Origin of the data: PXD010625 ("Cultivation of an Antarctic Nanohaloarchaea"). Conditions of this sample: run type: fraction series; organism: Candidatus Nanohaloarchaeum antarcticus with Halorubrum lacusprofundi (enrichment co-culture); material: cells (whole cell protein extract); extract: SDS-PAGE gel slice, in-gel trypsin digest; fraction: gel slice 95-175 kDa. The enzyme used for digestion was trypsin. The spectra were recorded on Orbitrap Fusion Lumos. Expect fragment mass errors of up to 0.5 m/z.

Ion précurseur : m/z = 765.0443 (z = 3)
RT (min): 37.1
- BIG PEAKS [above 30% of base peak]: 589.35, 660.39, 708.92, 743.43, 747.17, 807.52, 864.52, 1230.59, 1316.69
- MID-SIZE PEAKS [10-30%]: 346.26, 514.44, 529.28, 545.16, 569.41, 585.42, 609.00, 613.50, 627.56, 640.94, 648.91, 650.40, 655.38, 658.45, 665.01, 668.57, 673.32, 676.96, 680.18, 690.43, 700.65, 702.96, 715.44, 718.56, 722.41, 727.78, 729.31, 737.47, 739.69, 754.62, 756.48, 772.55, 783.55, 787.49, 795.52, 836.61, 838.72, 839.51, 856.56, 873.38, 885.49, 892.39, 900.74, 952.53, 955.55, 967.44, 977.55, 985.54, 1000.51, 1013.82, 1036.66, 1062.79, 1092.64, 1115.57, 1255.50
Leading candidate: VVSNLDDIETDDLGFAGSVAQK (90%)
Molecular formula: C98H157N25O38
Precursor error: -0.5 ppm
Explained intensity: 34%
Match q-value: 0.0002
Neutral mass: 2292.111 Da
Annotated peaks: 346.26 -> y3 | 589.35 -> y6 | 660.39 -> y7 | 715.44 -> b13++ or a7 | 743.43 -> b7 | 807.52 -> y8 | 839.51 -> b8-NH3 | 856.56 -> b8 | 864.52 -> y9 | 977.55 -> y10 | 985.54 -> b9 | 1092.64 -> y11 | 1316.69 -> b12